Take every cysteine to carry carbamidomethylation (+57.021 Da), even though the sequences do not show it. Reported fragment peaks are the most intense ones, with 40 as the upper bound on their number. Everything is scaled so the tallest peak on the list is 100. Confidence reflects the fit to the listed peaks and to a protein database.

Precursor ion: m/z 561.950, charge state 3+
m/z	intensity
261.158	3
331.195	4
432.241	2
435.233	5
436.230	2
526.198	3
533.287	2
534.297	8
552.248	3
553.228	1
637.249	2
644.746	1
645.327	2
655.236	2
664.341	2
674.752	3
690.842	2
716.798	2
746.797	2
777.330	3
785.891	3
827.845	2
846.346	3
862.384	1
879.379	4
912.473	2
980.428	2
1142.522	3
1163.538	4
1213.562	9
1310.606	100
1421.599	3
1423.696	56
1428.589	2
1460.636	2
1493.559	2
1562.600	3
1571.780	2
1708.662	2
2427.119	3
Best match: IFLPADDEHLTTPSK
Confidence: confident, 99%
Also possible: none found
Modifications: none
Chemical formula: C76H118N18O25
Calculated mass: 1682.8516 Da
Bond coverage: 9 of 14
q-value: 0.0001
Organism: Periconia digitata
Cleavage: one end was not made by the enzyme
Annotated peaks: 261.158 b2, 331.195 y3, 432.241 y4, 533.287 y5, 785.891 y14²⁺, 912.473 y8, 1142.522 y10, 1213.562 y11, 1310.606 y12, 1423.696 y13

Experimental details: Taxon: Periconia digitata. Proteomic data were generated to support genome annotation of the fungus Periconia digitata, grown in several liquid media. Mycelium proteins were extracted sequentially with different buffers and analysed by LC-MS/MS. Sample conditions: strain: Y3 (CNCM I-4278); material: mycelium. The peptides come from proteins digested with trypsin. The instrument used was timsTOF Pro.